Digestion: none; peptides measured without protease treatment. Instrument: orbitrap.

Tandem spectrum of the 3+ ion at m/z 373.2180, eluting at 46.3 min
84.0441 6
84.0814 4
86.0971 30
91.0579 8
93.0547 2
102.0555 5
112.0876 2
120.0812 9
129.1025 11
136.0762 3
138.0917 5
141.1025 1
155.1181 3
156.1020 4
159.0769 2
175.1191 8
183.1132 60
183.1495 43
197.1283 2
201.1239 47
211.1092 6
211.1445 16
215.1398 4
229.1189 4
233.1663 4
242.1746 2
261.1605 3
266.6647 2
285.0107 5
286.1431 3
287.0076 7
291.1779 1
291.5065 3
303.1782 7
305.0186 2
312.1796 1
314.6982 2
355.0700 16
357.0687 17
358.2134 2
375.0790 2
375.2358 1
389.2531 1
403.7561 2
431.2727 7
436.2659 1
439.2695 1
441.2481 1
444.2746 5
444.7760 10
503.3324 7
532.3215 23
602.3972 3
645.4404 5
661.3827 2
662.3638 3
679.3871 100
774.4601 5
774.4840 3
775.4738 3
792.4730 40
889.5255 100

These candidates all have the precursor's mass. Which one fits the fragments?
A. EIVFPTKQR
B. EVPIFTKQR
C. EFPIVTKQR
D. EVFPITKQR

Candidate B. Matched b and y ion counts: 5 for A, 9 for B, 5 for C and 7 for D.

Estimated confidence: 99%
Annotated peaks: [(84.0441, "immonium E-H2O"), (84.0814, "immonium K-NH3"), (86.0971, "immonium L/I"), (102.0555, "a1"), (112.0876, "immonium R-NH3"), (120.0812, "immonium F"), (175.1191, "y1"), (183.1495, "int(PI-CO)"), (197.1283, "int(VP)"), (201.1239, "a2"), (211.1092, "b2-H2O"), (211.1445, "int(PI)"), (229.1189, "b2"), (233.1663, "int(IF-CO)"), (261.1605, "int(IF)"), (266.6647, "y4^2"), (303.1782, "y2"), (358.2134, "int(PIF)"), (431.2727, "y3"), (436.2659, "y7-H2O^2"), (532.3215, "y4"), (661.3827, "y5-H2O"), (662.3638, "y5-NH3"), (679.3871, "y5"), (774.4601, "y6-H2O"), (792.4730, "y6"), (889.5255, "y7")]